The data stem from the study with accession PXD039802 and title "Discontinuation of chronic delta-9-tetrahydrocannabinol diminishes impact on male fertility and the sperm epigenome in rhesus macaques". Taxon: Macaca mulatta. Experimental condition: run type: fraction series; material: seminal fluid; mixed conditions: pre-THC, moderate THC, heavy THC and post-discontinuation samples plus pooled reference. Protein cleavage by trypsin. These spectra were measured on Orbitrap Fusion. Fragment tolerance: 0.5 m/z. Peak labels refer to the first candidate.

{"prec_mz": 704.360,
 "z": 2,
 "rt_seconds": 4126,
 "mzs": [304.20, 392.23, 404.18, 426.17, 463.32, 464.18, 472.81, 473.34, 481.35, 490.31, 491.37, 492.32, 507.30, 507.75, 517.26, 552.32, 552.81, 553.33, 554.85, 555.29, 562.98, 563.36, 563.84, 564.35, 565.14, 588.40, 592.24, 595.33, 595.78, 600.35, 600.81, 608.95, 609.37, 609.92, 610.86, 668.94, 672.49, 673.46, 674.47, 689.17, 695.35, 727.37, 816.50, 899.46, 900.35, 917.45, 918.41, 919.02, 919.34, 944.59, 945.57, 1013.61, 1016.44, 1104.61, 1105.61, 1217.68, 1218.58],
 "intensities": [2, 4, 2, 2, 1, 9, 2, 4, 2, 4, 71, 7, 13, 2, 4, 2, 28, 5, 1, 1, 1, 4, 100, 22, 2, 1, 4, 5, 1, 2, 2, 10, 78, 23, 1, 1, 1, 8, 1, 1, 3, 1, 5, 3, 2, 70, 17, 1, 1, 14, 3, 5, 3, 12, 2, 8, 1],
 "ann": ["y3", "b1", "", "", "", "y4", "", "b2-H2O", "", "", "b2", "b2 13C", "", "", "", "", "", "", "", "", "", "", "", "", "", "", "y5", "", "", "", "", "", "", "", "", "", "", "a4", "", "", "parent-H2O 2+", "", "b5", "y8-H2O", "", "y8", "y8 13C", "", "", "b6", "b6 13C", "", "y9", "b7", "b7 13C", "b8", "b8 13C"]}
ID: [+304.2071]-SVPIDQC[+57.0215]IDG
Match probability: 99%
Modifications: a TMTpro tag on the N-terminus and carbamidomethylation on C7
Theoretical neutral mass: 1406.7036 Da
Explained intensity: 43%
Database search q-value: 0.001
Peptide ends: one end was not made by the enzyme
Order taken from the database: P3-D5, D9-G10